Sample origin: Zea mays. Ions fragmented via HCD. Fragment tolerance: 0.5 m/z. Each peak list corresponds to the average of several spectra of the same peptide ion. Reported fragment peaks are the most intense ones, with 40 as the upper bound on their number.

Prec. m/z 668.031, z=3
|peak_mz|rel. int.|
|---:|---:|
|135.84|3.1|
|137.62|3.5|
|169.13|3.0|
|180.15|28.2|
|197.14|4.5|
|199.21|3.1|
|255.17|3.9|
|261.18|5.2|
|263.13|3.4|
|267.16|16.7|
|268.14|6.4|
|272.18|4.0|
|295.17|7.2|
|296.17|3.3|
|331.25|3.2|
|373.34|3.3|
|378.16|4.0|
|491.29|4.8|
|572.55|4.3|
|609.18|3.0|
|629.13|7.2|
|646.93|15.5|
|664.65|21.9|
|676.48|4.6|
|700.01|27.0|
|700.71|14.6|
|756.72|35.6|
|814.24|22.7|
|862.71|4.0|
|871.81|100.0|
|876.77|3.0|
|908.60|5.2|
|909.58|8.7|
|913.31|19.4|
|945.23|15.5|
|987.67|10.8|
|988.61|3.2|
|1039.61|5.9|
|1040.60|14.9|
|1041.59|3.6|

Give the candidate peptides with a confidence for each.
1) LM[+15.9949]DDLAALRPTIFASVPR (confidence 99%)

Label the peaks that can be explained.
871.81 = y16++; 756.72 = y14++; 700.01 = y13++; 814.24 = y15++; 664.65 = y12++; 945.23 = y17++; 987.67 = y9; 629.13 = y11++; 261.18 = b2; 491.29 = b4; 676.48 = y6; 572.55 = y10++; 862.71 = y16-H2O++; 272.18 = y2; 255.17 = y2-NH3; 988.61 = y9 isotope